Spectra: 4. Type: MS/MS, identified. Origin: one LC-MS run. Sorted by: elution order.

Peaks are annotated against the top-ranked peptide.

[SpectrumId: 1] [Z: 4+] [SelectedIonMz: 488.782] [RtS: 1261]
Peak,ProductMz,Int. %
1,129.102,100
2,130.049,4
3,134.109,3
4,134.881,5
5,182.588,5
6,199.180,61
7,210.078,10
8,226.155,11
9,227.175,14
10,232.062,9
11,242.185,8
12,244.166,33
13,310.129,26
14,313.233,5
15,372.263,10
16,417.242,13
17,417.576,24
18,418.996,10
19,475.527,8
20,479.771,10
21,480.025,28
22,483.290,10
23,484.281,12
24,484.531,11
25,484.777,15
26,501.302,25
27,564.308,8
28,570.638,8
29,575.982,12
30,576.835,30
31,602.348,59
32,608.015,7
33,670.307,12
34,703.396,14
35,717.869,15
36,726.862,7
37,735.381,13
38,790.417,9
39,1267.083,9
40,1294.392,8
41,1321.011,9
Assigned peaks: 129.102 y(1)-H2O | 199.180 a(2) | 602.348 y(5) | 244.166 y(2) | 576.835 b(10)(2+) | 501.302 y(4) | 484.777 p-NH3(4+) iso1 | 703.396 y(6) | 227.175 b(2) | 417.242 b(11)(3+) | 735.381 y(13)(2+) | 670.307 PEKGEE internal | 575.982 y(15)(3+) | 484.281 p-H2O(4+) | 226.155 y(2)-H2O | 484.531 p-NH3(4+) | 483.290 y(4)-H2O | 372.263 y(3) | 790.417 y(14)-H2O(2+) | 242.185 b(4)(2+) | 726.862 y(13)-NH3(2+)
Top candidate: LLKKPEKGEEPTTEKPK
P(correct): 0.99
Cleavages seen: 8 of 16
Neutral mass: 1951.099 Da

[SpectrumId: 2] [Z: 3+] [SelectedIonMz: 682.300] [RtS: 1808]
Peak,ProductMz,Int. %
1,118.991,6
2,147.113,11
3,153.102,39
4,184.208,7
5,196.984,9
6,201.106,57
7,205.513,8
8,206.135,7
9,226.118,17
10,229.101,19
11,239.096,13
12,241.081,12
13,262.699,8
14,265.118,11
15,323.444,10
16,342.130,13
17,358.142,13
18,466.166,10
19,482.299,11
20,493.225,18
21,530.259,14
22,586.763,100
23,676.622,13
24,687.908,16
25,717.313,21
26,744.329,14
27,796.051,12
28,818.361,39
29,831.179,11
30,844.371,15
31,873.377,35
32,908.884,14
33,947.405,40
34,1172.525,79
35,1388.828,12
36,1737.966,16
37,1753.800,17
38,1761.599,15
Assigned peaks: 586.763 y(11)(2+) | 1172.525 y(11) | 201.106 a(2) | 947.405 y(9) | 818.361 y(8) | 873.377 b(8) | 717.313 y(7) | 229.101 b(2) | 493.225 y(5) | 226.118 PQ internal | 844.371 y(16)(2+) | 908.884 y(17)(2+) | 744.329 b(7) | 676.622 p-NH3(3+) | 358.142 b(3) | 147.113 y(1)
Top candidate: PMEGSLEEPQETSHSGSDK
P(correct): 0.99
Cleavages seen: 9 of 18
Neutral mass: 2043.878 Da

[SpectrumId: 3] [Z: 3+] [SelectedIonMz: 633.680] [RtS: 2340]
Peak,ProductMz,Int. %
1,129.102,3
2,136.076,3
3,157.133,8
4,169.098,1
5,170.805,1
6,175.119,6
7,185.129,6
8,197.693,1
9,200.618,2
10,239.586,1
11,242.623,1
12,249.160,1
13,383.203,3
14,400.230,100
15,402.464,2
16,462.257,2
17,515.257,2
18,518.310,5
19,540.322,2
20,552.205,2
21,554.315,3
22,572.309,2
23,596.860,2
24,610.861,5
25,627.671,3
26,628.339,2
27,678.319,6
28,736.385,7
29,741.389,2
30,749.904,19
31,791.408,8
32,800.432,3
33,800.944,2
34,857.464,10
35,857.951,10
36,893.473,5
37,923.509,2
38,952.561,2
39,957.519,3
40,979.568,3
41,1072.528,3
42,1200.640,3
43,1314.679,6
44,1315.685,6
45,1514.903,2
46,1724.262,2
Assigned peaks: 400.230 y(4) | 749.904 b(13)(2+) | 857.464 y(15)(2+) | 791.408 y(7) | 157.133 a(2) | 736.385 y(13)(2+) | 185.129 b(2) | 678.319 y(6) | 175.119 y(1) | 610.861 b(11)(2+) | 1200.640 y(11) | 554.315 b(10)(2+) | 979.568 b(9) | 627.671 p-NH3(3+) | 383.203 y(4)-NH3 | 800.432 y(14)(2+) | 136.076 imm. Y | 515.257 y(5) | 741.389 b(13)-NH3(2+) | 200.618 y(4)(2+) | 169.098 PA internal
Top candidate: LANKDRPALQLYDPGAR selected as M+1
P(correct): 0.90
Cleavages seen: 10 of 16
Neutral mass: 1898.018 Da (M+1 peak)

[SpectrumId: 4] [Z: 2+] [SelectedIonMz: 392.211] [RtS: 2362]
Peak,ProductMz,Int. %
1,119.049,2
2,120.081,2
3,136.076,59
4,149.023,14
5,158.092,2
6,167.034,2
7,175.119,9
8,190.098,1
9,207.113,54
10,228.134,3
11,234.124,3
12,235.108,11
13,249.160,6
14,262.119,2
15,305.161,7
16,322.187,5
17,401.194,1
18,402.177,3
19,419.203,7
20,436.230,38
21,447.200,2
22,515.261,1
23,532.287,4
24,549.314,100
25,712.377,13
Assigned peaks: 549.314 y(4) | 136.076 imm. Y | 207.113 a(2) | 436.230 y(3) | 712.377 y(5) | 235.108 b(2) | 175.119 y(1) | 305.161 y(2)-NH3 | 419.203 y(3)-NH3 | 322.187 y(2) | 532.287 y(4)-NH3 | 228.134 IN internal | 234.124 NF-CO internal | 158.092 y(1)-NH3 | 120.081 imm. F | 262.119 NF internal
Top candidate: AYINFR
P(correct): 0.99
Cleavages seen: 5 of 5
Neutral mass: 782.407 Da

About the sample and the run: The sample under study is from Homo sapiens. Proteins were cut into peptides with trypsin. For these spectra the fragmentation method was HCD.